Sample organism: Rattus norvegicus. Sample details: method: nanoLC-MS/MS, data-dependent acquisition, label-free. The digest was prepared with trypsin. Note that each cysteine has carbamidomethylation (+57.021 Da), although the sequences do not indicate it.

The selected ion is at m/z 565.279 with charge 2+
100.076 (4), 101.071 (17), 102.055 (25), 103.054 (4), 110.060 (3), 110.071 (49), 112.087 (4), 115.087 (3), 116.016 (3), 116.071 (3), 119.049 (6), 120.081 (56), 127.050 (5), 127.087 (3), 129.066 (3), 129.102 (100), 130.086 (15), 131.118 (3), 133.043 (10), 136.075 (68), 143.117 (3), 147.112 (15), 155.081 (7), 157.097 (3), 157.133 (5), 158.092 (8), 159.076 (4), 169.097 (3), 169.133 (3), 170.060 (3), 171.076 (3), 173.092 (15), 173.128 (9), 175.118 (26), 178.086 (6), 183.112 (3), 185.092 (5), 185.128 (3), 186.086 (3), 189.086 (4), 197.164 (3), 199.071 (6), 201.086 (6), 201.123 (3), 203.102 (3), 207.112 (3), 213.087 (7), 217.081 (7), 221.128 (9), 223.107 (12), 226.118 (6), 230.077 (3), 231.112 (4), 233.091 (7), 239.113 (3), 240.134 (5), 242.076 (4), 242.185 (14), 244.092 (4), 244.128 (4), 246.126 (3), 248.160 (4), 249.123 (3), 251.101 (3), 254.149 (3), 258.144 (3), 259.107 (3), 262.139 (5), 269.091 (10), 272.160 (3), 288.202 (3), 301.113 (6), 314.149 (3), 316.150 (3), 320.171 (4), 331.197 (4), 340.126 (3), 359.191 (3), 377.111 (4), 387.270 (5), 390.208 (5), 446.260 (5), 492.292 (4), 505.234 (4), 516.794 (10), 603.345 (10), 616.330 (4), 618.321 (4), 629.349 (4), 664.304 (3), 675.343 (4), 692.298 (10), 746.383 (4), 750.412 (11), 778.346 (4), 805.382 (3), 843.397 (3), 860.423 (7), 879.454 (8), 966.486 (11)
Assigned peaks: 102.055: imm(E), 112.087: imm(R-NH3), 120.081: imm(F), 136.075: imm(Y), 158.092: y1-NH3, 175.118: y1, 223.107: a2, 233.091: b2-H2O, 251.101: b2, 288.202: y2, 316.150: internal SEV, 387.270: y3, 603.345: y5, 750.412: y6, 879.454: y7, 966.486: y8
Best candidate: YSEFSEVLR
Chance of being right: 99%
Modifications: none
Molecular formula: C51H76N12O17
Calculated monoisotopic mass: 1128.5451 Da
Matched intensity: 31%
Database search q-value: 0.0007